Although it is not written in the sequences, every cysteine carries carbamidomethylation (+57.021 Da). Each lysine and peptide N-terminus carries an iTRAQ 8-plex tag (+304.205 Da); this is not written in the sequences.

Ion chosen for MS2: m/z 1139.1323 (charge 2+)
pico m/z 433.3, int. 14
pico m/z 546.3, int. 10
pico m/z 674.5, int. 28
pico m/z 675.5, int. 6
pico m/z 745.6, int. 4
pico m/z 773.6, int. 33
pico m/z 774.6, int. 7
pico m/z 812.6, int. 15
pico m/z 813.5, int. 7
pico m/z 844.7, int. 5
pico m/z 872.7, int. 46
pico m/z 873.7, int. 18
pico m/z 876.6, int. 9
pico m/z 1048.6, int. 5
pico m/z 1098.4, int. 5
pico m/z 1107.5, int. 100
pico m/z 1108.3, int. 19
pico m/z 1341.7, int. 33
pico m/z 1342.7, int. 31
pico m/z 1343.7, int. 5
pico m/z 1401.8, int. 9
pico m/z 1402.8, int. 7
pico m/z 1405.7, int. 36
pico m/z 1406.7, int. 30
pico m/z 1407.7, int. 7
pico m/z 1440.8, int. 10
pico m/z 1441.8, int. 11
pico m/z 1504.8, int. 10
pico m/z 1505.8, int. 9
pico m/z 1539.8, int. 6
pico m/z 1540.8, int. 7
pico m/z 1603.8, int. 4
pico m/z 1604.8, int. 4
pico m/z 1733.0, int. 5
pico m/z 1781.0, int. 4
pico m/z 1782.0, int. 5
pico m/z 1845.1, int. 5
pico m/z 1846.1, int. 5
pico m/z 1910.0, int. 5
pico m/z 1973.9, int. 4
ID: QLQVVPLFGDM(ox)QIELAR [0.90]
Elemental formula: C95[13C]7H169N26[15N]O29S
Monoisotopic mass: 2276.2505 Da
Share of listed intensity explained: 52%
Cleavages seen: 7 of 16
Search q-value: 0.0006
Fragment ions: 876.6 -> y(7), 1048.6 -> y(9), 1405.7 -> y(12), 1504.8 -> y(13), 1603.8 -> y(14), 1845.1 -> y(16), 433.3 -> b(1), 546.3 -> b(2), 674.5 -> b(3), 773.6 -> b(4), 872.7 -> b(5), 1401.8 -> b(10), 745.6 -> a(4), 844.7 -> a(5), 675.5 -> b(3) 13C, 774.6 -> b(4) 13C, 873.7 -> b(5) 13C, 1402.8 -> b(10) 13C, 1406.7 -> y(12) 13C, 1505.8 -> y(13) 13C, 1604.8 -> y(14) 13C, 1846.1 -> y(16) 13C

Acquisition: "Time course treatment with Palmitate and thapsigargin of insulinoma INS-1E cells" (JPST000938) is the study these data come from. The material is from Rattus rattus. Sample conditions: material: INS-1E insulinoma cells; strain: INS-1E. Proteolytic enzyme: trypsin. The measurements used LTQ Orbitrap Velos as the mass spectrometer and CID for fragmentation. The fragment scans are low resolution (about ±0.5 m/z).